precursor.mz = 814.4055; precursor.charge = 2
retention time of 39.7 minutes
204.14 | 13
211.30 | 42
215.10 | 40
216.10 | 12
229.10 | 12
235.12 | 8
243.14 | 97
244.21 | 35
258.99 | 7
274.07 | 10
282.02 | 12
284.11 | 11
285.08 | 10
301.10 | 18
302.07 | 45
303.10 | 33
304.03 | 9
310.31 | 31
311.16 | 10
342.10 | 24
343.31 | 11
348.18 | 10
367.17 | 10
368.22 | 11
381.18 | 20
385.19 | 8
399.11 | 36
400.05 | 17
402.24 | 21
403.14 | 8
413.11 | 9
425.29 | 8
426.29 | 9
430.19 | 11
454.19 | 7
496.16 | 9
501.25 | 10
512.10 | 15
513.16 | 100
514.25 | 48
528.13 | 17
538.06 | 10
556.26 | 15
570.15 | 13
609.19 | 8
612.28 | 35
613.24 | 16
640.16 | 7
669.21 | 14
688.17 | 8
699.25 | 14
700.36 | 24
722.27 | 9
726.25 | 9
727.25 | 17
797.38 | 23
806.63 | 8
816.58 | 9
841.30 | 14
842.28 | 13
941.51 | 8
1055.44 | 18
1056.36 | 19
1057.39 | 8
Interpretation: LEVAC(+57.02)DVDNPLTGPK
Est. probability: 99%
Modified residues: carbamidomethylation on C5; Chemical formula: C69H114N18O25S; Precursor error: +2.5 ppm; Bonds covered: 10 of 14; Protein match: Glycerate kinase (glxK, P42100); Position in protein: 188-202
Peaks accounted for: 301.10 y3 | 402.24 y4 | 612.28 y6 | 726.25 y7 | 841.30 y8 | 1055.44 y10 | 243.14 b2 | 342.10 b3 | 413.11 b4 | 688.17 b6 | 284.11 y3-NH3 | 215.10 a2 | 403.14 y4 13C | 613.24 y6 13C

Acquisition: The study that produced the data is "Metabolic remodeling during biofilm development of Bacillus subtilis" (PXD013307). The sample is from Bacillus subtilis subsp. subtilis NCIB 3610 = ATCC 6051 = DSM 10. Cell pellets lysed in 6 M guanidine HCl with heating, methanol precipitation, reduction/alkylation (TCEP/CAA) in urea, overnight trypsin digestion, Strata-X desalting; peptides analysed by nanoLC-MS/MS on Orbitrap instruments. Sample conditions: strain: NCIB 3610; material: pellicle biofilm cells; time: 32 h. Proteolysis was carried out with trypsin. The fragments were produced by HCD. Fragment m/z values are accurate only to about 0.5.